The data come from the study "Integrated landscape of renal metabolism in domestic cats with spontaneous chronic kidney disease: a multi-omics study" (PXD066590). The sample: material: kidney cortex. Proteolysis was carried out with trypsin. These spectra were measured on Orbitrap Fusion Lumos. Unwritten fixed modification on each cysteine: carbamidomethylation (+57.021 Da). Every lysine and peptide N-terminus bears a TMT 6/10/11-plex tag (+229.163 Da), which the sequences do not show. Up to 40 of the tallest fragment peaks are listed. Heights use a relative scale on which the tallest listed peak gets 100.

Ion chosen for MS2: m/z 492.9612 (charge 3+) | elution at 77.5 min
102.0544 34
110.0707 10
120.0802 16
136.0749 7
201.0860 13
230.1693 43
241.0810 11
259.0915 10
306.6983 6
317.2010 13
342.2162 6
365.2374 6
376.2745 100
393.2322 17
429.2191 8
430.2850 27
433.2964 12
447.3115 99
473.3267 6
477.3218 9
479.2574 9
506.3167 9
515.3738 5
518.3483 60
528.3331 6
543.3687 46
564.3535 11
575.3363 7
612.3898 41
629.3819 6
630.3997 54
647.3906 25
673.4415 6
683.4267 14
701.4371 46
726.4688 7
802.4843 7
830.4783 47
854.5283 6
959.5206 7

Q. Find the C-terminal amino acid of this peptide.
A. Lysine, written K.

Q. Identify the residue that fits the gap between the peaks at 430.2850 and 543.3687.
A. Measured gap 113.0837 versus residue mass 113.0841: a match to leucine or isoleucine (L/I).

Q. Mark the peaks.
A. [(102.05, "imm(E)"), (201.09, "int(AE)"), (230.17, "cleaved tag"), (241.08, "int(EE-H2O)"), (259.09, "int(EE)"), (317.20, "b1"), (376.27, "y1"), (430.29, "b2"), (447.31, "y2"), (515.37, "a3"), (518.35, "y3"), (543.37, "b3"), (612.39, "b4-H2O"), (629.38, "y4-H2O"), (630.40, "b4"), (647.39, "y4"), (673.44, "a5"), (683.43, "b5-H2O"), (701.44, "b5"), (802.48, "a6"), (830.48, "b6"), (959.52, "b7")]

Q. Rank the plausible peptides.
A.
* SLLSAEEAAK, probability 99%